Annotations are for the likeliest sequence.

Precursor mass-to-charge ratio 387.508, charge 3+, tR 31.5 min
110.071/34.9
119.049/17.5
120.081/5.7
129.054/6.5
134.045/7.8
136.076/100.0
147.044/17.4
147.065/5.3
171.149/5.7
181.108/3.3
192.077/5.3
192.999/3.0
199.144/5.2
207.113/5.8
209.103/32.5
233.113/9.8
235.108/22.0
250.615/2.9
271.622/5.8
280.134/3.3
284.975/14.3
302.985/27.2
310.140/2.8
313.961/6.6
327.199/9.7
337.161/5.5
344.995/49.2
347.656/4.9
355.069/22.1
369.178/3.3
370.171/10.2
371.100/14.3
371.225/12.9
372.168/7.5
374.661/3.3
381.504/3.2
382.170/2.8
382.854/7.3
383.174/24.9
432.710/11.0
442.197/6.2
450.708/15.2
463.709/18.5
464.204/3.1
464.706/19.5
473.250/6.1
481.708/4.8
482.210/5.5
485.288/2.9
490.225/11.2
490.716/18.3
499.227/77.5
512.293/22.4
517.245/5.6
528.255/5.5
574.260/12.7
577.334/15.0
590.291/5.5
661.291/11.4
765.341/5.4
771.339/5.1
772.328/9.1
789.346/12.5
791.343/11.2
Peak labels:
* 134.045 = y1+
* 233.113 = y2+
* 370.171 = y3+
* 517.245 = y4+
* 574.260 = y5+
* 661.291 = y6+
* 789.346 = y7+
* 463.709 = y8++
* 499.227 = y9++
* 235.108 = b2+
* 372.168 = b3+
* 250.615 = b4++
* 791.343 = b7+
* 464.706 = b8++
* 771.339 = y7-H2O+
* 772.328 = y7-NH3+
* 490.225 = y9-H2O++
* 490.716 = y9-NH3++
* 482.210 = b4-H2O+
* 207.113 = a2+
* 381.504 = parent-H2O+++
* 181.108 = int(AH-CO)
* 209.103 = int(AH)
* 337.161 = int(AHQ)
* 110.071 = imm. H
* 120.081 = imm. F
* 136.076 = imm. Y
Candidate sequences: {"YAHQSGFHVD": 0.99}
Mods: none
Theoretical neutral mass: 1159.5047 Da
Share of listed intensity explained: 55%
Protein's organism: Homo sapiens

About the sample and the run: In terms of species, the sample is from Homo sapiens. Fragmentation technique: HCD.